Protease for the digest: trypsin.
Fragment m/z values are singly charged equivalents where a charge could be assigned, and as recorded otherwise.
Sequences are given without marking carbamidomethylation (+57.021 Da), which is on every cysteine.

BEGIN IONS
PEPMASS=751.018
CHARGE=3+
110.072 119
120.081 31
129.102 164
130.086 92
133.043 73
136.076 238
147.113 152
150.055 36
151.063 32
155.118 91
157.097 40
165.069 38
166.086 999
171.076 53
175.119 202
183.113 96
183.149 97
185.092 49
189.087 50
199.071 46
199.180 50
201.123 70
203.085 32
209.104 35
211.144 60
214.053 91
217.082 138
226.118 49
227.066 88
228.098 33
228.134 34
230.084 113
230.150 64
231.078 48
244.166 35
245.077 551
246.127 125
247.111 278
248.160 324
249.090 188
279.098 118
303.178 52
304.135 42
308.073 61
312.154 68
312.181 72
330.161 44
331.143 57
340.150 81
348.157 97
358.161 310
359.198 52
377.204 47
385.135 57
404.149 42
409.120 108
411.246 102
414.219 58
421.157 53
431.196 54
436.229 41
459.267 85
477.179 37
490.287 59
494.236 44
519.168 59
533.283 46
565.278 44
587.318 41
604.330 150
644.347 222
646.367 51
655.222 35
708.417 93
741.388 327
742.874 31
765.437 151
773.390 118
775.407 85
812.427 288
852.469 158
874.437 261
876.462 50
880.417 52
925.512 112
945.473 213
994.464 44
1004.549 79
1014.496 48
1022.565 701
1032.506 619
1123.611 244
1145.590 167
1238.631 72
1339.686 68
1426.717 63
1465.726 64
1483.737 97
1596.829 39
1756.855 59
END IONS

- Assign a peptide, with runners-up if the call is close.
  VM[+15.9949]TM[+15.9949]CLGSTDTPLAHNLETK
Certainty: 0.99

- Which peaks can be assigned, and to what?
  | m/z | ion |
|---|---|
| 147.11 | y1 |
| 248.16 | y2 |
| 377.20 | y3 |
| 490.29 | y4 |
| 604.33 | y5 |
| 741.39 | y6 |
| 812.43 | y7 |
| 925.51 | y8 |
| 1022.57 | y9 |
| 1123.61 | y10 |
| 1238.63 | y11 |
| 1339.69 | y12 |
| 1426.72 | y13 |
| 1483.74 | y14 |
| 1596.83 | y15 |
| 1756.86 | y16 |
| 247.11 | b2 |
| 348.16 | b3 |
| 655.22 | b5 |
| 129.10 | y1-18 |
| 130.09 | y1-17 |
| 230.15 | y2-18 |
| 1004.55 | y9-18 |
| 1465.73 | y14-18 |
| 994.46 | y18-17(2+) |
| 183.11 | b2-64 |
| 431.20 | b4-64 |
| 477.18 | b4-18 |
| 331.14 | internal CLG |
| 409.12 | internal TM[+15.9949]C |
| 421.16 | internal M[+15.9949]CL |
| 436.23 | internal LAHN |
| 494.24 | internal HNLE |
| 533.28 | internal PLAHN |
| 646.37 | internal PLAHNL |
| 110.07 | imm(H) |
| 133.04 | imm(C(cam)) |